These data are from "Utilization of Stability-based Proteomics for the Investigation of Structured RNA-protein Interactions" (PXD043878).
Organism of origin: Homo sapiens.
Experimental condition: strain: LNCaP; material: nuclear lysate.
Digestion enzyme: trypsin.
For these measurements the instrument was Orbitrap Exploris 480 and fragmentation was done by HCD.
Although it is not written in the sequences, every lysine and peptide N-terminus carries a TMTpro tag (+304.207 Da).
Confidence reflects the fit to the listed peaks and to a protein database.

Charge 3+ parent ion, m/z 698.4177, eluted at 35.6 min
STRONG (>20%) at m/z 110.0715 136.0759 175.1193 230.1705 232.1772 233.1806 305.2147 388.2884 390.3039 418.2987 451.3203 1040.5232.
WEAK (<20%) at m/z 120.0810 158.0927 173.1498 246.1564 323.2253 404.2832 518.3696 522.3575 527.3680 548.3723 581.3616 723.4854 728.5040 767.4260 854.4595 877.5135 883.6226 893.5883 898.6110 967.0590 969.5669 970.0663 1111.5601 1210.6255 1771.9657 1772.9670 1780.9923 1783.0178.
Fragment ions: 451.3203 is y1; 883.6226 is y2; 527.3680 is y4++; 418.2987 is b1; 581.3616 is b2; 767.4260 is b4; 854.4595 is b5; 1040.5232 is b7; 1111.5601 is b8; 1210.6255 is b9; 390.3039 is a1; 136.0759 is Y immonium; 305.2147 is cleaved tag
Sequence: IYGESADAVKK - 99%
Mods: only the fixed ones
Formula: C76[13C]21H160N16[15N]6O27
Calculated mass: 2092.2350 Da
Explained intensity: 46%
Backbone bonds with an ion: 8 of 10
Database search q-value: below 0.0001
Protein's organism: Homo sapiens